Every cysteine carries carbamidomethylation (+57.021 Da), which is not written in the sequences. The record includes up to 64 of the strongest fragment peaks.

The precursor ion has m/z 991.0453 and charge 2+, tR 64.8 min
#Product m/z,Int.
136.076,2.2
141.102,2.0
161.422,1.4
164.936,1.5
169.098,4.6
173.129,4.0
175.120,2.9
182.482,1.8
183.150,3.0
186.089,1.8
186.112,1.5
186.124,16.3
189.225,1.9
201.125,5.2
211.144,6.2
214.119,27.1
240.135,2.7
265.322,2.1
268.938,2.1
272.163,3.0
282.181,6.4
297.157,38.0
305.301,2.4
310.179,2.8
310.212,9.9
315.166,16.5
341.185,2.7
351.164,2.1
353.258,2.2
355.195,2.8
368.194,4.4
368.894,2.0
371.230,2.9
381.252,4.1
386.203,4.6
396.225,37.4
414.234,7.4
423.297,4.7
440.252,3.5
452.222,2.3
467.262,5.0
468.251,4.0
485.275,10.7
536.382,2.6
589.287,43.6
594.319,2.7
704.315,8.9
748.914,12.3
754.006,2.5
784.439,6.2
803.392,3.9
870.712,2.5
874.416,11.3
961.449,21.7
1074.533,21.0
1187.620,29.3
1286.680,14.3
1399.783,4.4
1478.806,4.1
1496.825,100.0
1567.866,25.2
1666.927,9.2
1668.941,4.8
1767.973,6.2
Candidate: NVTVAPLVLLSAVDHYNR, probability 99%
Chemical formula: C89H145N25O26; Calculated monoisotopic mass: 1980.0793 Da; Mass error: -1.6 ppm; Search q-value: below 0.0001; Species: Gibberella zeae; Observed mass: 1980.076 Da; Residues the ladder does not order: N1-V2, Y16-N17
Labelled peaks: [(175.120, "y1"), (452.222, "y3"), (589.287, "y4"), (704.315, "y5"), (803.392, "y6"), (874.416, "y7"), (961.449, "y8"), (1074.533, "y9"), (1187.620, "y10"), (594.319, "y10++"), (1286.680, "y11"), (1399.783, "y12"), (1496.825, "y13"), (748.914, "y13++"), (1567.866, "y14"), (784.439, "y14++"), (1666.927, "y15"), (1767.973, "y16"), (214.119, "b2"), (315.166, "b3"), (414.234, "b4"), (485.275, "b5"), (1478.806, "y13-H2O"), (297.157, "b3-H2O"), (396.225, "b4-H2O"), (467.262, "b5-H2O"), (468.251, "b5-NH3"), (186.124, "a2"), (141.102, "AP-CO internal"), (169.098, "AP internal"), (173.129, "VT-CO internal"), (183.150, "PL-CO internal"), (201.125, "VT internal"), (211.144, "PL internal"), (272.163, "TVA internal"), (282.181, "APL internal"), (310.212, "PLV internal"), (371.230, "VTVA internal"), (381.252, "VAPL internal"), (423.297, "PLVL internal"), (536.382, "PLVLL internal"), (136.076, "imm(Y)")]

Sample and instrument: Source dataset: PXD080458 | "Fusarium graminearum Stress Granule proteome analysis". Species sampled: Fusarium graminearum. Experimental condition: extract: stress granule-enriched fraction. Digestion: trypsin. Instrument = Q Exactive.